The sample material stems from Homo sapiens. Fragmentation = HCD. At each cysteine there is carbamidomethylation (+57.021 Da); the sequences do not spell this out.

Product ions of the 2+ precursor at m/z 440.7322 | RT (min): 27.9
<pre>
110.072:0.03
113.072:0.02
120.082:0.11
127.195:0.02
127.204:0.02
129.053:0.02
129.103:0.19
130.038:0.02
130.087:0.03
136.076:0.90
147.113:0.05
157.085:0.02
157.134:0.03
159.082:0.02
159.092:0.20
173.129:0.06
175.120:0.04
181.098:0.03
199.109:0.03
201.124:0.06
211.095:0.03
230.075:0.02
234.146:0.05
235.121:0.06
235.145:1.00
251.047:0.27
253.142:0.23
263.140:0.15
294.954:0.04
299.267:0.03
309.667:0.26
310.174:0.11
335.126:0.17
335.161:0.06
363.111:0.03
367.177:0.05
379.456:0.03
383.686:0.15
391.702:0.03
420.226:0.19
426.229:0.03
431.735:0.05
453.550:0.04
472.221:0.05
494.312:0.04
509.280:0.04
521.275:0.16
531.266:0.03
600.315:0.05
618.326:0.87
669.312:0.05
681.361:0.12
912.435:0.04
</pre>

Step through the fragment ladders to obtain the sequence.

Neutral precursor mass: 879.450 Da, from m/z 440.7322 at charge 2+.

Take water plus a proton (19.018) as the start and read the y series from the C-terminus:
y1 147.113: +128.095 = K
y2 234.146: +87.033 = S
y3 420.226: +186.080 = W
y4 521.275: +101.049 = T
y5 618.326: +97.051 = P
Subtracting the last y ion from MH+: 262.13 = perhaps V + Y (order unknown)

Partial sequence: {262.13}PTWSK.

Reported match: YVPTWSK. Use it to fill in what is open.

The gap of 262.13 is YV, calculated 262.132.
Whole peptide: calculated 879.449 Da, measured 879.450.

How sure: high, 99%
Peaks accounted for:
147.113 y_1 +K
234.146 y_2 +S
420.226 y_3 +W
521.275 y_4 +T
618.326 y_5 +P
309.667 y_5 2+
263.140 b_2 +YV
129.103 y_1-H2O
130.087 y_1-NH3
600.315 y_5-H2O
235.145 a_2
181.098 int. PT-H2O
199.109 int. PT
472.221 int. PTWS
136.076 imm Y
159.092 imm W